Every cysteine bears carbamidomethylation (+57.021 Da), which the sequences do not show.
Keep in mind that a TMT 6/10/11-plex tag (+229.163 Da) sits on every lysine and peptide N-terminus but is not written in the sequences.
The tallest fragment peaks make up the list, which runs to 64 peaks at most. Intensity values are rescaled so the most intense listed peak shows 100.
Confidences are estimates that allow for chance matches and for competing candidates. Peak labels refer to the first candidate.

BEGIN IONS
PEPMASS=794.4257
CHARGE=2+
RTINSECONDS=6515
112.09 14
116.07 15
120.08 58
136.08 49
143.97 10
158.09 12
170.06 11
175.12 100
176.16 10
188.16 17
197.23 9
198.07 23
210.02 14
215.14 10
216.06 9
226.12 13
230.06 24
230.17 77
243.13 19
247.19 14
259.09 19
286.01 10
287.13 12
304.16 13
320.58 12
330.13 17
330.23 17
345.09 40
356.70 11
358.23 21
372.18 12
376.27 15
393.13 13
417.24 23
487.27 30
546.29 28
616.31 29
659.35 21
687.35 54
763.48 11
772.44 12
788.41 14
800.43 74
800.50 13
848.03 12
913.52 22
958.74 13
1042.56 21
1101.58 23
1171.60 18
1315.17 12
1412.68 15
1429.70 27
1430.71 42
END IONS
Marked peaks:
175.12	y1 +R
304.16	y2 +E
417.24	y3 +I
546.29	y4 +E
788.41	y6 +LE
1101.58	y9 +Q(+0.98)AL
358.23	b1 +Q
487.27	b2 +E
616.31	b3 +Q(+0.98)
687.35	b4 +A
800.43	b5 +L
913.52	b6 +L
1042.56	b7 +E
1171.60	b8 +E
158.09	y1-17
287.13	y2-17
330.23	a1
659.35	a4
772.44	a5
215.14	internal LE-28
243.13	internal LE
259.09	internal EQ(+0.98)
330.13	internal EQ(+0.98)A
372.18	internal LEE
112.09	imm R-17
230.17	intact tag
Suggested sequence: QEQ(+0.98)ALLEEIER
Reliability: 0.99
Modifications: deamidation on Q3; Mass error: +0.9 ppm; Intensity explained: 58%; Bond coverage: 10 of 10; Source protein: Plectin (PLEC, Q15149); Protein positions: 1387-1397; Observed mass: 1586.837 Da; Order not shown by the fragments: none

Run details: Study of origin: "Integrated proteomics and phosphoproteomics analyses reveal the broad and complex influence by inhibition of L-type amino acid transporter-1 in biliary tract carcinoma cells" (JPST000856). The biological material was derived from Homo sapiens. The sample: strain: KKU-213; material: biliary tract cancer cells; extract: whole proteome. Enzyme used for proteolysis: trypsin. The experiment used Q Exactive as its mass spectrometer.